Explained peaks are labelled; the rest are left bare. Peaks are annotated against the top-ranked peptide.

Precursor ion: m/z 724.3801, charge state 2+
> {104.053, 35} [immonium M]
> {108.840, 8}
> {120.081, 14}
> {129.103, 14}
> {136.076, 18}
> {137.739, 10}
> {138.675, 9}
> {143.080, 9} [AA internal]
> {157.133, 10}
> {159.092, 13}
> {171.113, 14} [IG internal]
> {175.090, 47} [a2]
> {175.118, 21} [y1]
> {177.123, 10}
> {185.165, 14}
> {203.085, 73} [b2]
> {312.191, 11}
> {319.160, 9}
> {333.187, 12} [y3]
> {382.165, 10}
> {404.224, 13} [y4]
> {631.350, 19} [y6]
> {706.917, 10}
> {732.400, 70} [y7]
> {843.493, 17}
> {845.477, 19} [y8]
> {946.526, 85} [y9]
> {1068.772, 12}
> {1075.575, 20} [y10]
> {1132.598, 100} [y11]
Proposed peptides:
#1 MAIGETLTNIAASR, 99%
Formula: C60H106N18O21S
Intensity explained: 74%
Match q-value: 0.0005
Measured neutral mass: 1446.746 Da
Order not fixed by the main ion series: M1-A2, N9-I10, A12-S13

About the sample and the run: Digestion was done with trypsin. The instrument used was Q Exactive.